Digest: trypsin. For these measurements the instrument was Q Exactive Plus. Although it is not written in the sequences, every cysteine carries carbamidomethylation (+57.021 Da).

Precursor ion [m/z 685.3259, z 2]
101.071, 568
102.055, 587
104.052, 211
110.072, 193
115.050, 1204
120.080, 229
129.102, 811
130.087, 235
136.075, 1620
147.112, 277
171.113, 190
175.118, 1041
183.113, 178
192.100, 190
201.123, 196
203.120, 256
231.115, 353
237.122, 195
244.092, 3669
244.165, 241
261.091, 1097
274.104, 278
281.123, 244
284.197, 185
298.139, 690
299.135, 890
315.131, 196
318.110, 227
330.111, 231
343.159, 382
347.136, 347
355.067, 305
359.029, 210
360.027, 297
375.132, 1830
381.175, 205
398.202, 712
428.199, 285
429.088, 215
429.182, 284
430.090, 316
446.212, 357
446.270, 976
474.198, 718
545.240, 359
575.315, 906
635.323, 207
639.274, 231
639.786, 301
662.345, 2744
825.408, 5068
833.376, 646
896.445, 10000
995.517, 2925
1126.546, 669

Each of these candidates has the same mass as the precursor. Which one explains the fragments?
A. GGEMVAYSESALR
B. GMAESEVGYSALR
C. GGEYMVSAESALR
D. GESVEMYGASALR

A
Matched b and y ions: 13 for A, 2 for B, 6 for C and 3 for D.

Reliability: 0.99
Interpreted peaks:
* 175.118 = y1
* 446.270 = y4
* 575.315 = y5
* 662.345 = y6
* 825.408 = y7
* 896.445 = y8
* 995.517 = y9
* 1126.546 = y10
* 115.050 = b2
* 244.092 = b3
* 375.132 = b4
* 474.198 = b5
* 545.240 = b6
* 347.136 = a4
* 171.113 = int VA
* 203.120 = int MV-CO
* 231.115 = int MV
* 261.091 = int EM
* 318.110 = int GEM
* 102.055 = immonium E
* 104.052 = immonium M
* 136.075 = immonium Y